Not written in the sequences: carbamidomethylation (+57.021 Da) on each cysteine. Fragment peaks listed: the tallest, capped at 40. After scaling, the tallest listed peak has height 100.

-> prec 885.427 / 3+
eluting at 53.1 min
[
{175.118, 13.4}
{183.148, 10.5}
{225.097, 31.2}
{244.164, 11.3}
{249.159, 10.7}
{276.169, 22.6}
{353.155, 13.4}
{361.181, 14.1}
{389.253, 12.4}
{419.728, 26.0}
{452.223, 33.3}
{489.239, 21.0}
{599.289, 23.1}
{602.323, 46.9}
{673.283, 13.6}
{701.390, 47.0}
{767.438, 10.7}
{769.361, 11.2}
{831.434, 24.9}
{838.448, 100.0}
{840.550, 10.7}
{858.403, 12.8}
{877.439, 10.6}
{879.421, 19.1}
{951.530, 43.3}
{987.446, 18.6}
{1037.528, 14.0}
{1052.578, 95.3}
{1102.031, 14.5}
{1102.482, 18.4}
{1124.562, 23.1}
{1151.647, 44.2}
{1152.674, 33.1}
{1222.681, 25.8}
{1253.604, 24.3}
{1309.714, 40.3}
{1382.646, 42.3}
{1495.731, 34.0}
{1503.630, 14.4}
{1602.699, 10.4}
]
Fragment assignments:
y1 175.118
y3 361.181
y4 489.239
y5 602.323
y6 701.390
y7 838.448
y7 2+ 419.728
y8 951.530
y9 1052.578
y10 1151.647
y11 1222.681
y12 1309.714
y20 2+ 1102.031
b2 225.097
b3 353.155
b4 452.223
b5 599.289
b8 858.403
b9 987.446
b10 1102.482
b12 2+ 673.283
b14 1503.630
b15 1602.699
b7-H2O 769.361
precursor-H2O 3+ 879.421
Ranked matches:
* HSQVFSTAEDNQ[Deamidated]SAVTIHVLQGER: favoured, 80%
* HSQVFSTAEDN[Deamidated]QSAVTIHVLQGER: outside chance, 20%
Positional isomers that this scan does not fully resolve.
Precursor neutral mass: 2653.259 Da

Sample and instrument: The sample was digested using trypsin. Tandem mass spectra were obtained on Orbitrap Fusion Lumos by means of HCD fragmentation.